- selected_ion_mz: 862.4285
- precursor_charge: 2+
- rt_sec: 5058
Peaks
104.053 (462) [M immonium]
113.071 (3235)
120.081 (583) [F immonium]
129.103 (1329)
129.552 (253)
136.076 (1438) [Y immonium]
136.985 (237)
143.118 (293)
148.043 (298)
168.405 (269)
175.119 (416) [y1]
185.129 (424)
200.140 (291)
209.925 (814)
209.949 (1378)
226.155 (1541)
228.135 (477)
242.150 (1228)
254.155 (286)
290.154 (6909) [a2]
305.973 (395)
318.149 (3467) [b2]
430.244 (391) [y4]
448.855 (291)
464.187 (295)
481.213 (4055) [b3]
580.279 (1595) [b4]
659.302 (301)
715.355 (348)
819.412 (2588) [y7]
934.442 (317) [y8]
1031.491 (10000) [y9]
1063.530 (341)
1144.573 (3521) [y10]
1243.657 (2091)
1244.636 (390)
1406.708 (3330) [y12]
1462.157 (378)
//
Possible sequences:
  (+57.02)-M(+15.99)IYVIPDFQNPTGR, moderate
Neutral mass: 1722.842 Da

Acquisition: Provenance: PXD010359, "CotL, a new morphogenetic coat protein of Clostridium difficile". Species sampled: Clostridioides difficile 630. Conditions of this sample: strain: 630; material: spores; extract: total spore proteins, urea 8 M. The enzyme used for digestion was trypsin. The instrument in this experiment was Q Exactive HF; ions were fragmented by HCD.